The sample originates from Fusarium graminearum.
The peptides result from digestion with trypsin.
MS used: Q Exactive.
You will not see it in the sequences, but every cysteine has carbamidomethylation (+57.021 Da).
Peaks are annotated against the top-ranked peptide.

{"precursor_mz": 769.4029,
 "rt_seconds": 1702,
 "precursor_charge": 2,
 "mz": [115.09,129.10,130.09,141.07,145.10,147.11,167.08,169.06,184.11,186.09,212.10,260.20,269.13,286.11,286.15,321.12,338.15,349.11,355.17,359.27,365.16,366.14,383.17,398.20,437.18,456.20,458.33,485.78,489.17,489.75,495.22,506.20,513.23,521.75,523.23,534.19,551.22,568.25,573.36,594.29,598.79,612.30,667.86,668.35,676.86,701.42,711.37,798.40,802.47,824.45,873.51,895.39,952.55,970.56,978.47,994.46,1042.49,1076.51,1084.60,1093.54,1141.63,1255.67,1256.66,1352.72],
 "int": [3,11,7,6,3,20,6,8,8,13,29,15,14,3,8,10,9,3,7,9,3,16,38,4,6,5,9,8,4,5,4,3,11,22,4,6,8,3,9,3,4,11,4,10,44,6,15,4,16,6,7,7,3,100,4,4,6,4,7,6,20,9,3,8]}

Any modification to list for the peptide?
Nope.

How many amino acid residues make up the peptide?
A total of 15 residues.

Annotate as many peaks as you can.
y(1) +K (147.11); y(2) +I (260.20); y(3) +V (359.27); y(4) +V (458.33); y(5) +D (573.36); y(6) +Q (701.42); y(7) +T (802.47); y(8) +A (873.51); y(9) +P (970.56); y(9)(2+) (485.78); y(10) +N (1084.60); y(11) +G (1141.63); y(12) +N (1255.67); y(13) +P (1352.72); y(13)(2+) (676.86); b(2) +AN (186.09); b(6) (568.25); y(1)-H2O (129.10); y(1)-NH3 (130.09); y(9)-H2O (952.55); y(13)-H2O(2+) (667.86); y(13)-NH3(2+) (668.35); b(2)-NH3 (169.06); b(5)-NH3 (437.18); b(6)-NH3 (551.22); internal-NP-CO (184.11); internal-NP (212.10); internal-PNG (269.13); internal-NGN (286.11); internal-NPNG (383.17); internal-PATQ (398.20); internal-PATQD (513.23); internal-PATQDV (612.30)

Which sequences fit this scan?
ANPNGNPATQDVVIK (prob. 0.99)

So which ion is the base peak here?
m/z 970.56 = y(9); the last 9 residues (PATQDVVIK), charge 1+.

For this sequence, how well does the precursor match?
The error is +1.1 ppm, given a calculated m/z of 769.4021.